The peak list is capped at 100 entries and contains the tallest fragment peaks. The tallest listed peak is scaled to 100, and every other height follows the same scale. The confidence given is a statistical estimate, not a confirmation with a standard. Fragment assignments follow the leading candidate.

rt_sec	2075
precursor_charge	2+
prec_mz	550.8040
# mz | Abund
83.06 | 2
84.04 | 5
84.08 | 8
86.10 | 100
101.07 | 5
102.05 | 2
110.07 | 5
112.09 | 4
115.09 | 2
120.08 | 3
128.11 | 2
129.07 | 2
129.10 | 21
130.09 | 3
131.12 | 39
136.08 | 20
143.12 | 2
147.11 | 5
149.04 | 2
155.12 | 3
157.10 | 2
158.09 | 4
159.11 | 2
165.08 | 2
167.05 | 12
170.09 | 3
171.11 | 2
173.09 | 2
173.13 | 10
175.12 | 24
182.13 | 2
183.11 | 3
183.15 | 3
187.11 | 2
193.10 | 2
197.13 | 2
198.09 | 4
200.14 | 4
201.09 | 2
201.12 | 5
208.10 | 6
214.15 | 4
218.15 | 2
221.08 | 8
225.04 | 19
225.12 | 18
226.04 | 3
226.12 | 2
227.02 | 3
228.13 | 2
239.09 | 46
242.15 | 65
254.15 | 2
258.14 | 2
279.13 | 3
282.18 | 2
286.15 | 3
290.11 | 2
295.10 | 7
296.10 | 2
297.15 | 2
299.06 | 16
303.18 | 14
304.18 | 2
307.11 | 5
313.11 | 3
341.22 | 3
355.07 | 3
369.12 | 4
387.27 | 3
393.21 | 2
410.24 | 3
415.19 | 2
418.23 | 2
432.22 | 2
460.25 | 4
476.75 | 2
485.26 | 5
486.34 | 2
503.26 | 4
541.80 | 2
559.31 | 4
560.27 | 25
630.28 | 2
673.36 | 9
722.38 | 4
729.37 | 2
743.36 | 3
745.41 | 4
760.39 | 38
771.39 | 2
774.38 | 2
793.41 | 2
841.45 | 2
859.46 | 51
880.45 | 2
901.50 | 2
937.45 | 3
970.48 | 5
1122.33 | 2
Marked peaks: 84.04 -> imm(E-H2O); 86.10 -> imm(L/I); 101.07 -> imm(Q); 102.05 -> imm(E); 112.09 -> imm(R-NH3); 129.07 -> internal GA; 143.12 -> internal LG-CO; 158.09 -> y1-NH3; 159.11 -> internal VS-CO; 171.11 -> internal LG; 173.09 -> internal AE-CO; 173.13 -> internal SL-CO; 175.12 -> y1; 183.11 -> internal SL-H2O; 187.11 -> internal VS; 200.14 -> internal QV-CO; 201.09 -> internal AE; 201.12 -> internal SL; 214.15 -> a2; 225.12 -> b2-NH3; 228.13 -> internal QV; 242.15 -> b2; 258.14 -> internal SLG; 286.15 -> y2-NH3; 303.18 -> y2; 341.22 -> b3; 410.24 -> b4-H2O; 415.19 -> y3-NH3; 432.22 -> y3; 485.26 -> y9-H2O++; 503.26 -> y4; 541.80 -> precursor-H2O++; 560.27 -> y5; 673.36 -> y6; 743.36 -> y7-NH3; 760.39 -> y7; 841.45 -> y8-H2O; 859.46 -> y8; 970.48 -> y9-NH3
Potential peptides:
- LQVSLGAEQR | 0.99
Modified residues: none | Theoretical neutral mass: 1099.5986 Da | Precursor error: -4.7 ppm | Intensity explained: 57% | Bond coverage: 8 of 9 | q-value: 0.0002 | Protein match: Methionine--tRNA ligase (metG, A0A0K2GGT8) | Taxon: Nitrospira moscoviensis | Measured neutral mass: 1099.593 Da | Residues the ladder does not order: L1-Q2

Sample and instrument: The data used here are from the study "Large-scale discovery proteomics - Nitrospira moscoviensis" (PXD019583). The biological material was derived from Nitrospira moscoviensis. Sample conditions: run type: fraction series; strain: M-1; genome: NZ_CP011801.1; material: cells; medium: NOB mineral salts medium with nitrite; setting: membrane bioreactor, steady state; extract: soluble protein fraction, high pH reversed-phase fractionated; fraction: high pH fraction 3. Enzymatic digestion was performed using trypsin. MS/MS acquired on Q Exactive.